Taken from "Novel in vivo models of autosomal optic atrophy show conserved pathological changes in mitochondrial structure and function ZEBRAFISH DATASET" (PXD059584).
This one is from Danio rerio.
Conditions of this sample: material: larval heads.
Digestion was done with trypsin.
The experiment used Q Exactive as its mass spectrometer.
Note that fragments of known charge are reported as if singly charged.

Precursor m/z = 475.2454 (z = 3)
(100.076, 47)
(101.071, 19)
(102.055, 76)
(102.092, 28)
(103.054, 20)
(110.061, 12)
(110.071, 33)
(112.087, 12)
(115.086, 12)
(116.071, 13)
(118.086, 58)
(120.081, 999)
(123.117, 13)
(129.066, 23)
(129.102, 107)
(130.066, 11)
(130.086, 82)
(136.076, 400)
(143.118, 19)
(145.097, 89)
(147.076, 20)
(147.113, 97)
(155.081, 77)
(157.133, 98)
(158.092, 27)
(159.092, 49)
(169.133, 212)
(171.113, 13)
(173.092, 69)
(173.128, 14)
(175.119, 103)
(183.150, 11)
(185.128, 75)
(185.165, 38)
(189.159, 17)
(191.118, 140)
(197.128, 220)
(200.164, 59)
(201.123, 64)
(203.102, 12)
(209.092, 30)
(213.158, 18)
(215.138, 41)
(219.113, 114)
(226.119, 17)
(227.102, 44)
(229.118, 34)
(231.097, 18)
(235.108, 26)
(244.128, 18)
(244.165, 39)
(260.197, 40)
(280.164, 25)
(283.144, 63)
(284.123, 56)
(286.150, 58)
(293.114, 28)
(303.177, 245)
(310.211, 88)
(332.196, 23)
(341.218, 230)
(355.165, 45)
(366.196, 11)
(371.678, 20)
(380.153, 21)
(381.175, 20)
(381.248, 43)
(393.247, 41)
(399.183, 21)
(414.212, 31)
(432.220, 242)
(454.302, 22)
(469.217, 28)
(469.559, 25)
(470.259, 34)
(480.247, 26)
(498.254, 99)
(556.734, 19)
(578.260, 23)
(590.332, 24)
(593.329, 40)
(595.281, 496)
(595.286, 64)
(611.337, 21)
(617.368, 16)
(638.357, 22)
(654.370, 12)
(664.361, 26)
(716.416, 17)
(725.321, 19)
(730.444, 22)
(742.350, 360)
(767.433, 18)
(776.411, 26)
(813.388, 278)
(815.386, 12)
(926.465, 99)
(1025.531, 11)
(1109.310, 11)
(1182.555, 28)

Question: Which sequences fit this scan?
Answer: ATEPVIAFYEQR
Est. probability: 0.99

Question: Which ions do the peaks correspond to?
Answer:
imm. F	120.081
imm. Y	136.076
y5	742.350
y6	813.388
y2	303.177
y3	432.220
int(PV)	197.128
int(PV-CO)	169.133
int(AF-CO)	191.118
int(AF)	219.113
y1	175.119
y7	926.465
b5	498.254
int(IA-CO)	157.133
a2	145.097
int(PVI)	310.211
b2-H2O	155.081
imm. E	102.055
int(IA)	185.128
b2	173.092
y4	595.286
y2-NH3	286.150
b3-H2O	284.123
int(EP)	227.102
int(PVIA)	381.248
b6-H2O	593.329
int(VI-CO)	185.165
a5	470.259
y3-H2O	414.212
int(EP-H2O)	209.092
int(YE)	293.114
y1-NH3	158.092
b5-H2O	480.247
b7-H2O	664.361
int(IAF)	332.196
y4-NH3	578.260
b4	399.183
b6	611.337
b4-H2O	381.175
y5++	371.678
imm. Q	101.071
y5-NH3	725.321
int(TE)	231.097
int(VI)	213.158
imm. R-NH3	112.087
int(TE-CO)	203.102
y8	1025.531

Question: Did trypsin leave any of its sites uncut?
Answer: Zero missed sites.

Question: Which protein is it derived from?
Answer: Adenylate kinase isoenzyme 1 isoform X1 (ak1, A0AC58JIH8), residues 156 to 167.